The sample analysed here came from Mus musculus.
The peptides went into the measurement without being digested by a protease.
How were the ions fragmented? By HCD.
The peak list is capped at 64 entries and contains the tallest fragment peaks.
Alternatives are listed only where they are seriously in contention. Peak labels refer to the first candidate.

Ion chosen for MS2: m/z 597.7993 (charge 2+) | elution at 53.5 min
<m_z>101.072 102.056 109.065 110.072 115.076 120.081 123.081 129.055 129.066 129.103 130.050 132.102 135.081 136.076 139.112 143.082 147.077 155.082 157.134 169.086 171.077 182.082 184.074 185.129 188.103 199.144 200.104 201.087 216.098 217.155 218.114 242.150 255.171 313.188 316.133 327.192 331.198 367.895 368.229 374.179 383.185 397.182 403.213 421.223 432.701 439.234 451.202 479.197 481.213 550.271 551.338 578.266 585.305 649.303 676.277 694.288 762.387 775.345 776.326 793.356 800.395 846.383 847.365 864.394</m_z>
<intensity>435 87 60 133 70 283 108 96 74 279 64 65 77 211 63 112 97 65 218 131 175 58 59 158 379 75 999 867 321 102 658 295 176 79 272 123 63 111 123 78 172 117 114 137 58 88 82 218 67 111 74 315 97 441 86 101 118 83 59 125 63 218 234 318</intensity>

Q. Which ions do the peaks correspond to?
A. y2+ (218.11) | y3+ (331.20) | b2+ (216.10) | b6+ (694.29) | b7+ (793.36) | b8+ (864.39) | y2-H2O+ (200.10) | y2-NH3+ (201.09) | y3-H2O+ (313.19) | b6-H2O+ (676.28) | b7-H2O+ (775.35) | b7-NH3+ (776.33) | b8-CH4SO+ (800.40) | b8-H2O+ (846.38) | b8-NH3+ (847.37) | a2+ (188.10) | PAM[Oxidation] internal (316.13) | PAM[Oxidation]Y internal (479.20) | AM[Oxidation]YV internal (481.21) | PAM[Oxidation]YV internal (578.27) | PAM[Oxidation]YVA internal (649.30) | imm Q (101.07) | imm Y (136.08)

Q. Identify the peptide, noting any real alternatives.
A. {"NTPAM[Oxidation]YVAIQA": "confident"}